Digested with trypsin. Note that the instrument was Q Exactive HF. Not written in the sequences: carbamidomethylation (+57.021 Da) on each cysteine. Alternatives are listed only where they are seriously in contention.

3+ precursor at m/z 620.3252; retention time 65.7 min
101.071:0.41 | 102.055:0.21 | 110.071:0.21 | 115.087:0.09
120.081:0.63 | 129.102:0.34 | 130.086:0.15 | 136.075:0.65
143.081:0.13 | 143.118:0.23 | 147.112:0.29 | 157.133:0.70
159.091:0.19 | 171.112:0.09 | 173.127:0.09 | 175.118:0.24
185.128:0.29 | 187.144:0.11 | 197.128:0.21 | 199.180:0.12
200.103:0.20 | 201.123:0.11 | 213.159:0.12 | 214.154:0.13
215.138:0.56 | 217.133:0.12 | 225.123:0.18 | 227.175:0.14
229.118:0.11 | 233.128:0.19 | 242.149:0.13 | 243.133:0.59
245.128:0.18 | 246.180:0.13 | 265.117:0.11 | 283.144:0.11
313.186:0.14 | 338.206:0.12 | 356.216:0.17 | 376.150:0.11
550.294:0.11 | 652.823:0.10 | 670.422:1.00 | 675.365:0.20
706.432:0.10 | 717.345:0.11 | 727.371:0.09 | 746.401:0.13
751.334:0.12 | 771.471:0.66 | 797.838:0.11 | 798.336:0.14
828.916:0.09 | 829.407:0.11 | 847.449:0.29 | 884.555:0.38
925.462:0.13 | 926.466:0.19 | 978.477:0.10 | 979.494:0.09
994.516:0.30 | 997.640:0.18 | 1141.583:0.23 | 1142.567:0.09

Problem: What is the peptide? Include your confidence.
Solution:
1. ALQLEYFFTAGKDEVK	near certain

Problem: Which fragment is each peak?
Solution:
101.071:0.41 immonium Q | 102.055:0.21 immonium E | 110.071:0.21 ? | 115.087:0.09 ?
120.081:0.63 immonium F | 129.102:0.34 y1-H2O | 130.086:0.15 y1-NH3 | 136.075:0.65 immonium Y
143.081:0.13 ? | 143.118:0.23 ? | 147.112:0.29 y1 | 157.133:0.70 a2
159.091:0.19 ? | 171.112:0.09 ? | 173.127:0.09 ? | 175.118:0.24 ?
185.128:0.29 b2 | 187.144:0.11 ? | 197.128:0.21 ? | 199.180:0.12 ?
200.103:0.20 ? | 201.123:0.11 ? | 213.159:0.12 ? | 214.154:0.13 ?
215.138:0.56 ? | 217.133:0.12 ? | 225.123:0.18 ? | 227.175:0.14 ?
229.118:0.11 ? | 233.128:0.19 ? | 242.149:0.13 ? | 243.133:0.59 ?
245.128:0.18 ? | 246.180:0.13 y2 | 265.117:0.11 ? | 283.144:0.11 ?
313.186:0.14 b3 | 338.206:0.12 ? | 356.216:0.17 ? | 376.150:0.11 ?
550.294:0.11 ? | 652.823:0.10 y11^2+ | 670.422:1.00 ? | 675.365:0.20 y6
706.432:0.10 ? | 717.345:0.11 y12^2+ | 727.371:0.09 ? | 746.401:0.13 y7
751.334:0.12 ? | 771.471:0.66 ? | 797.838:0.11 ? | 798.336:0.14 ?
828.916:0.09 y14-H2O^2+ | 829.407:0.11 y14-NH3^2+ | 847.449:0.29 y8 | 884.555:0.38 ?
925.462:0.13 ? | 926.466:0.19 ? | 978.477:0.10 ? | 979.494:0.09 ?
994.516:0.30 y9 | 997.640:0.18 ? | 1141.583:0.23 y10 | 1142.567:0.09 ?
Probable second peptide in the scan: ELLLTPVVISR/2 at m/z 620.39, with 175.12 (y1), 243.13 (b2), 356.22 (b3), 670.42 (y6), 771.47 (y7), 884.56 (y8), 997.64 (y9)